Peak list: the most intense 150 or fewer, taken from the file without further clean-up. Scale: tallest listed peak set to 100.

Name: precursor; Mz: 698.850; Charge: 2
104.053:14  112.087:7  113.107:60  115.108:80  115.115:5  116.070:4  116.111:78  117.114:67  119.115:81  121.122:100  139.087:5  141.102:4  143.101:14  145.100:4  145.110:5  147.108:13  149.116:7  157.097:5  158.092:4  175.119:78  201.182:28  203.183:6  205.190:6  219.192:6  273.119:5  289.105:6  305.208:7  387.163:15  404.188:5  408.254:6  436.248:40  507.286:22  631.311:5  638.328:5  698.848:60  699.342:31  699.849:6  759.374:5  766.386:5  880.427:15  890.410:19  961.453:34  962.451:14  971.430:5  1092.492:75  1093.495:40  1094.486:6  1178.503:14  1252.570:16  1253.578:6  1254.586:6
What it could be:
1. (+304.21)-MAMQNLNDR [99%]
Modified residues: an iTRAQ 8-plex tag on the N-terminus
Chemical formula: C49[13C]7H97N18[15N]O18S2
Intensity explained: 73%
Bonds covered: 7 of 8
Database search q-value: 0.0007
Order not shown by the fragments: N7-D8
Peak identities:
imm M	104.053
imm R-NH3	112.087
reporter ion	113.107
reporter ion	115.108
reporter ion	115.115
reporter ion	116.111
reporter ion	117.114
reporter ion	119.115
reporter ion	121.122
y1-NH3	158.092
y1	175.119
y2-NH3	273.119
intact tag	305.208
y3-NH3	387.163
y3	404.188
a1	408.254
b1	436.248
b2	507.286
y5	631.311
b3	638.328
precursor(2+)	698.848
y6	759.374
b4	766.386
b5	880.427
y7	890.410
y8	961.453
y8 iso1	962.451

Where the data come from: The sample was digested using trypsin. The measurements were made on Q Exactive.